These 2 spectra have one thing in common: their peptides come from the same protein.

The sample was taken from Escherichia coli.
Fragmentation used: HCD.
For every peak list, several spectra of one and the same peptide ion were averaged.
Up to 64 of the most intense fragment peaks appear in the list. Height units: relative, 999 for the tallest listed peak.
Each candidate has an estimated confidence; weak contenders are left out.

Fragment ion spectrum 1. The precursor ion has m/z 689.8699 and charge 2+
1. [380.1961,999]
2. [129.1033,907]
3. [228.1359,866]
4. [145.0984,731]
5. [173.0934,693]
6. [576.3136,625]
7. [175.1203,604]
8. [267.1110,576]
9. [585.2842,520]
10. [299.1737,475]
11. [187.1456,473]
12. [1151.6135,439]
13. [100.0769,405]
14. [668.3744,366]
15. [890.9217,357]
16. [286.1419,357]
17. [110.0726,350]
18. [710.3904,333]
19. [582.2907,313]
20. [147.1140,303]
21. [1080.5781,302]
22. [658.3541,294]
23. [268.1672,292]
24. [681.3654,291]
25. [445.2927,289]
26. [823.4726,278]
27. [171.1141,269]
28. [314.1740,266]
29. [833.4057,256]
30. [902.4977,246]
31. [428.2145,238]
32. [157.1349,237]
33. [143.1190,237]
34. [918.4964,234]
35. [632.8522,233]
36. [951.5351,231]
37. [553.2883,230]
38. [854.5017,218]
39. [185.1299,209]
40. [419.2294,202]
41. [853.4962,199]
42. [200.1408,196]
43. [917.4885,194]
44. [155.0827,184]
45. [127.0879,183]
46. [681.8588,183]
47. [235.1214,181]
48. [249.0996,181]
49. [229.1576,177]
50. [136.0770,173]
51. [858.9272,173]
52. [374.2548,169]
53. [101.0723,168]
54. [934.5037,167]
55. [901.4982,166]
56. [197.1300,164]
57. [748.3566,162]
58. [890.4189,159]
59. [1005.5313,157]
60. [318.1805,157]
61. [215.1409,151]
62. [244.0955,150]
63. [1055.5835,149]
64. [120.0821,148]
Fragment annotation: 147.1140 (y1), 318.1805 (y3), 419.2294 (y4), 582.2907 (y5), 710.3904 (y6), 823.4726 (y7), 951.5351 (y8), 1080.5781 (y9), 1151.6135 (y10), 576.3136 (y10++), 632.8522 (y11++), 228.1359 (b2), 299.1737 (b3), 428.2145 (b4), 129.1033 (y1-H2O), 934.5037 (y8-NH3), 200.1408 (a2), 681.3654 (p-NH3++), 314.1740 (IAE internal), 101.0723 (imm. Q), 136.0770 (imm. Y), 681.8588 (p-NH3++ isotope)
Proposed peptide: [Carbamyl]-AIAEQLKYTGNK (confidence 99%)

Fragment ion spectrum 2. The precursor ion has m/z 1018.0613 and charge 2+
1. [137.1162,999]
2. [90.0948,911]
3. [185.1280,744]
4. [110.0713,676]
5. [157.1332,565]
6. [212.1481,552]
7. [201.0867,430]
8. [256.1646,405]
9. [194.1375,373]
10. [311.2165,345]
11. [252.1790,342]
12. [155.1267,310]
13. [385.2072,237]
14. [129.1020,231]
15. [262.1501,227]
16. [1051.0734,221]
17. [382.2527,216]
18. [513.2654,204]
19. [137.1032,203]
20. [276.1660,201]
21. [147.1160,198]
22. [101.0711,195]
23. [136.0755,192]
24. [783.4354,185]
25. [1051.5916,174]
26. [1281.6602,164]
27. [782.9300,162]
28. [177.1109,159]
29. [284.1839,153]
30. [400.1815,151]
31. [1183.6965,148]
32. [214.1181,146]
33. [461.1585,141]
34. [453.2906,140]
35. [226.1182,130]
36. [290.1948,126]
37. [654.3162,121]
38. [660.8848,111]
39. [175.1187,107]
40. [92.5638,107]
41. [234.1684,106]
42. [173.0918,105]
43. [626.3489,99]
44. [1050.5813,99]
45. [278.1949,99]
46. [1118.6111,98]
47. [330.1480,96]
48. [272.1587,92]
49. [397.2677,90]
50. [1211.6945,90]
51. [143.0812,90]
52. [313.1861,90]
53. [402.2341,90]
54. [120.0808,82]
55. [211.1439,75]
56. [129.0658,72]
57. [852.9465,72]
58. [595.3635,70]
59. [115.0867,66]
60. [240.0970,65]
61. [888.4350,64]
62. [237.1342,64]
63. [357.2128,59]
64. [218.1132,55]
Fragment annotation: 155.1267 (y1), 212.1481 (y2), 311.2165 (y3), 382.2527 (y4), 453.2906 (y5), 595.3635 (y7), 185.1280 (b2), 256.1646 (b3), 385.2072 (b4), 513.2654 (b5), 626.3489 (b6), 137.1162 (y1-H2O), 194.1375 (y2-H2O), 157.1332 (a2), 357.2128 (a4), 214.1181 (AAA internal), 313.1861 (AAAV internal), 101.0711 (imm. Q), 136.0755 (imm. Y)
Proposed peptide: AIAEQLK[Label:13C(6)15N(2)]YTGNKDAAAAVGK[Label:13C(6)15N(2)] (confidence 99%)

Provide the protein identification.
Large ribosomal subunit protein uL18 (rplR, P0C018).

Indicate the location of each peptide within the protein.
AIAEQLKYTGNK (57-68), AIAEQLKYTGNKDAAAAVGK (57-76).

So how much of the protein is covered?
The peptides cover 20 of the 117 residues, i.e. 17%.